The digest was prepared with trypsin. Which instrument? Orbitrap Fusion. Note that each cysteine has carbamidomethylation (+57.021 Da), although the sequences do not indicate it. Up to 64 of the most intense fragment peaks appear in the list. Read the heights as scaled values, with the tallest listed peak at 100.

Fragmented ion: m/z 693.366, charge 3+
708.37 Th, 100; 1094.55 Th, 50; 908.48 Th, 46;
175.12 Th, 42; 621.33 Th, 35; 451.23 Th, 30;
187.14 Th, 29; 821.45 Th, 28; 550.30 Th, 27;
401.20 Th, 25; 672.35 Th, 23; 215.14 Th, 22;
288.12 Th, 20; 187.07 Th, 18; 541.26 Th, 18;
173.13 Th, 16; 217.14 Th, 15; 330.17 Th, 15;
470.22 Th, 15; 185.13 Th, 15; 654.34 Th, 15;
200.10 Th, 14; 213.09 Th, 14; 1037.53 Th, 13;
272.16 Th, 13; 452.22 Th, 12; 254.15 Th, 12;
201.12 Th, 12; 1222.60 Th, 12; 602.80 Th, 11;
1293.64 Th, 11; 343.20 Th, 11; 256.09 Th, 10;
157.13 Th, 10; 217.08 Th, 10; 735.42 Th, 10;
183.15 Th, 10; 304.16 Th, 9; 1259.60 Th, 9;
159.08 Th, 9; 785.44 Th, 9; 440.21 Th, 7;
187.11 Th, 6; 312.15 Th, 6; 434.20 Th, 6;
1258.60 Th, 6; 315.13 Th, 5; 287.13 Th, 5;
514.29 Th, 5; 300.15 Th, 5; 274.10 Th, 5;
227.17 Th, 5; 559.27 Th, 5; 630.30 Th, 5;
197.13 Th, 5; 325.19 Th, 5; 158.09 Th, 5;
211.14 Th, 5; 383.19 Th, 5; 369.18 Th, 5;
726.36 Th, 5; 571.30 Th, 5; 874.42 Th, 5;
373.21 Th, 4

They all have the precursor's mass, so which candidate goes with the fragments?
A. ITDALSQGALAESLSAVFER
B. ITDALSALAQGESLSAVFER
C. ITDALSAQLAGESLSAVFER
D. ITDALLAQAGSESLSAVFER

Answer: B
The matched b and y ions number 13 for A, 18 for B, 15 for C and 14 for D.

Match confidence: confident, 99%
Peak annotations: {"y1": 175.12, "y2": 304.16, "y3": 451.23, "y4": 550.30, "y5": 621.33, "y6": 708.37, "y7": 821.45, "y8": 908.48, "y9": 1037.53, "y10": 1094.55, "y11": 1222.60, "y12": 1293.64, "b2": 215.14, "b3": 330.17, "b4": 401.20, "b5": 514.29, "b7": 672.35, "b8": 785.44, "y1-17": 158.09, "y2-17": 287.13, "y3-17": 434.20, "y11-18(2+)": 602.80, "b2-18": 197.13, "b3-18": 312.15, "b4-18": 383.19, "b7-18": 654.34, "a2": 187.14, "a4": 373.21, "AL-28 internal": 157.13, "SA internal": 159.08, "LS-28 internal": 173.13, "AL internal": 185.13, "DA internal": 187.07, "AQ internal": 200.10, "LS internal": 201.12, "TD internal": 217.08, "ALS-18 internal": 254.15, "GES-18 internal": 256.09, "ALS internal": 272.16, "GES internal": 274.10, "TDA internal": 288.12, "DAL internal": 300.15, "QGE internal": 315.13, "ALSA internal": 343.20}